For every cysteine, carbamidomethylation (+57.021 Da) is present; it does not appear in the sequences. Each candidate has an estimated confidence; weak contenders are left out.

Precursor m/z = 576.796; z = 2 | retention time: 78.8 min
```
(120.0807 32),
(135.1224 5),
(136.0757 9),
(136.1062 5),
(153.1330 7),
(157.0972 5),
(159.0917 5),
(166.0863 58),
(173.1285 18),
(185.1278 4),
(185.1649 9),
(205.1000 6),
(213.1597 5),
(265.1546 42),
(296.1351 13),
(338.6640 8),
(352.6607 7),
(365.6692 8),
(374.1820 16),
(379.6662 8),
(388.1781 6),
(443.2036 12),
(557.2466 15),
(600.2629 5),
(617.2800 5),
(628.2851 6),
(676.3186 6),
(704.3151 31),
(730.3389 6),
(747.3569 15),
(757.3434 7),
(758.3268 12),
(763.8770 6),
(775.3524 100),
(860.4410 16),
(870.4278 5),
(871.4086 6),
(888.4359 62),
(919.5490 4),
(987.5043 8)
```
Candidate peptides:
- GTHFNFAIVF: 99%
Formula: C57H77N13O13
Calculated mass: 1151.5764 Da
Intensity explained: 79%
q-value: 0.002
Protein: Histone deacetylase complex subunit SAP18 (SAP18, O00422)
Organism: Homo sapiens
Cleavage: one end was not made by the enzyme
Order not shown by the fragments: G1-H3
Fragment annotation: {"b7": 775.35, "b8": 888.44, "y1": 166.09, "y2": 265.15, "imm F": 120.08, "b6": 704.32, "a8": 860.44, "a7": 747.36, "b5": 557.25, "b3": 296.14, "b7-NH3": 758.33, "b4": 443.20, "internal IV-CO": 185.16, "b7-NH3++": 379.67, "b9": 987.50, "b7-H2O": 757.34, "b6++": 352.66, "b8-NH3": 871.41, "b7++": 388.18, "a6": 676.32, "internal IV": 213.16, "b8-H2O": 870.43, "internal AI": 185.13}

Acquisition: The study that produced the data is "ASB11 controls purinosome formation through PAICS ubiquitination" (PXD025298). Taxonomy: Homo sapiens. SILAC-labelled (Arg10/Lys6 vs light) human kidney cells treated with 1 mM MG132 for 16 h; urea lysis, Lys-C/trypsin digestion, anti-K-ε-GG ubiquitin remnant enrichment, nanoLC-MS/MS on Orbitrap Elite. Digest: trypsin. MS/MS fragmentation: HCD.